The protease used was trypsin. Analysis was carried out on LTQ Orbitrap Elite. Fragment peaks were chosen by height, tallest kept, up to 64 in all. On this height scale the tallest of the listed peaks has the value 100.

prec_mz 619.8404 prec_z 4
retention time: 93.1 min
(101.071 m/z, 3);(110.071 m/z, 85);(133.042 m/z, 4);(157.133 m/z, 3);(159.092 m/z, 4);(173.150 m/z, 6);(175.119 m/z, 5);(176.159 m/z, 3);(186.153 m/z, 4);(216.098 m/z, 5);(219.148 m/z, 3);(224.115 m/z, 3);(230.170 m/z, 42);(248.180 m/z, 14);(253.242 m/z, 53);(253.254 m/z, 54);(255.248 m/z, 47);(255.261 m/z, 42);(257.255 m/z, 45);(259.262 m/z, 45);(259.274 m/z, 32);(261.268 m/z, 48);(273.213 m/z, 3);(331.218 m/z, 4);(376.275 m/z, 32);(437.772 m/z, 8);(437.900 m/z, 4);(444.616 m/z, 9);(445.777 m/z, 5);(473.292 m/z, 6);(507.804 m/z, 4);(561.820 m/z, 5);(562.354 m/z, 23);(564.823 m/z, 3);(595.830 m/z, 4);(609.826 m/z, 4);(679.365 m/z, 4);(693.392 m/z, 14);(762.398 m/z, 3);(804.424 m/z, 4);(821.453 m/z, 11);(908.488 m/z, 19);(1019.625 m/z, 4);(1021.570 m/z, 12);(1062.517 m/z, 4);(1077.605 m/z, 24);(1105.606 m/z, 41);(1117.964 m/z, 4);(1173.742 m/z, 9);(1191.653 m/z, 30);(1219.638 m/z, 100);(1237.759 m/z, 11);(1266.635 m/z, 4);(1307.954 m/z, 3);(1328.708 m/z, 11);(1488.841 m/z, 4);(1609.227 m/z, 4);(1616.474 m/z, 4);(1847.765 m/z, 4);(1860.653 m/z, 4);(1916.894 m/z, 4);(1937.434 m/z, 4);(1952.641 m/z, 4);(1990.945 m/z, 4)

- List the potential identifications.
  {"[+229.1629]-EK[+229.1629]GTAC[+57.0215]NHVISQMWK[+229.1629]": 0.99}

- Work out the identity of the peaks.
  imm Q 101.071; imm H 110.071; imm C(cam) 133.042; imm W 159.092; cleaved tag 230.170; a1 331.218; y1 376.275; b4^2 437.772; b5^2 473.292; y2 562.354; y3 693.392; y4-NH3 804.424; y4 821.453; y5 908.488; y6 1021.570; a6 1077.605; b6 1105.606; a7 1191.653; b7 1219.638

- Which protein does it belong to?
  Calcium-transporting ATPase (MGAL_10B034809, A0A8B6G4E0), residues 466 to 480.